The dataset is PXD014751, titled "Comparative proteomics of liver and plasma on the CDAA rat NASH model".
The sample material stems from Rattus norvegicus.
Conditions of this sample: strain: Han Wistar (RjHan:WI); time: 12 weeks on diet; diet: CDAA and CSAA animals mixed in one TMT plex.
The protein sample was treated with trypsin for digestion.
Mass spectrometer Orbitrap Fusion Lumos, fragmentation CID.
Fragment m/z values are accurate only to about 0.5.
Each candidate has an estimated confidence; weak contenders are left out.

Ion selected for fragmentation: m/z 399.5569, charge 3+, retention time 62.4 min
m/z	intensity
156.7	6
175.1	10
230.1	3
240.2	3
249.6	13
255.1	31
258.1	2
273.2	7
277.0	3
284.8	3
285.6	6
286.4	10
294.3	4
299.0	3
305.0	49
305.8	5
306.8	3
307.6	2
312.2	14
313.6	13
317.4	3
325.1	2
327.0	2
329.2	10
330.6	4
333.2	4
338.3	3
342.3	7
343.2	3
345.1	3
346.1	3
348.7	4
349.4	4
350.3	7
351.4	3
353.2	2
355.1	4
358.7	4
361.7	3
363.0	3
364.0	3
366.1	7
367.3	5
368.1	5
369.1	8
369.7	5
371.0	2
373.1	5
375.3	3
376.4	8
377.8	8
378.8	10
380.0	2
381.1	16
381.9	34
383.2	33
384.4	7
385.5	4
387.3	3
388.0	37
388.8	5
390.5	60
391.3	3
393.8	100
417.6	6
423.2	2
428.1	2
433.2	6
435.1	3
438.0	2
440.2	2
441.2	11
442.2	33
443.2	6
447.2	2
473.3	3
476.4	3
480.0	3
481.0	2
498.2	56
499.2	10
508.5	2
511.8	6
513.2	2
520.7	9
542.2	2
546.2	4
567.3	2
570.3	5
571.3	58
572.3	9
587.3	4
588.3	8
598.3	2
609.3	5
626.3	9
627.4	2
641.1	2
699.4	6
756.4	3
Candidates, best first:
1) [TMT6plex]-VLEQGEHR	0.99
Chemical formula: C48[13C]4H86N15[15N]O16
Intensity explained: 39%
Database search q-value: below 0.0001
Organism: Rattus norvegicus
Measured neutral mass: 1195.649 Da
Identified fragments: {"y1": 175.1, "y4++": 249.6, "b3++": 286.4, "y2": 312.2, "y5++": 313.6, "b1": 329.2, "p-H2O+++": 393.8, "y3": 441.2, "b2": 442.2, "y4": 498.2, "y4 isotope": 499.2, "b3": 571.3, "b3 isotope": 572.3, "y5": 626.3, "y5 isotope": 627.4, "b4": 699.4, "b5": 756.4}